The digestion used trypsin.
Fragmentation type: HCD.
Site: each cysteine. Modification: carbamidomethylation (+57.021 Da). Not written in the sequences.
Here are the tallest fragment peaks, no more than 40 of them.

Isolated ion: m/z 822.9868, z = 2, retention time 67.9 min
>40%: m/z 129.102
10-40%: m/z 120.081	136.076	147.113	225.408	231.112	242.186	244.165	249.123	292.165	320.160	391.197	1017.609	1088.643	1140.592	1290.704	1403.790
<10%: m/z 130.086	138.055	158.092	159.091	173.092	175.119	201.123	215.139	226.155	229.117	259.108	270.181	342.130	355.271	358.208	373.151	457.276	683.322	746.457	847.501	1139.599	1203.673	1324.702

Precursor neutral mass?
1643.959 Da. Working: subtract the proton mass 1.00728 from the m/z, then multiply by 2.

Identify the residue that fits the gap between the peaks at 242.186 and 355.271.
Gap of 113.085 observed, consistent with residue mass 113.084 for leucine or isoleucine (L/I).

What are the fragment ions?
{"imm(F)": 120.081, "y(12)": 1290.704, "y(13)": 1403.790, "b(2)": 242.186, "y(9)": 1017.609, "y(10)": 1088.643, "y(7)": 847.501, "y(6)": 746.457, "y(1)": 175.119, "y(11)": 1203.673, "b(3)": 355.271, "y(1)-NH3": 158.092}

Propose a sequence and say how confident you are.
LKLSDAGITPLFLTR - very strong

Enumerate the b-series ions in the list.
b2 and b3.

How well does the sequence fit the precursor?
The theoretical m/z is 822.9878, which gives an error of -1.2 ppm.

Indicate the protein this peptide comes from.
Collagen alpha-3(VI) chain (COL6A3, P12111), residues 2531 to 2545.

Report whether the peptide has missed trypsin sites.
The enzyme failed to cut after K2, giving a count of 1.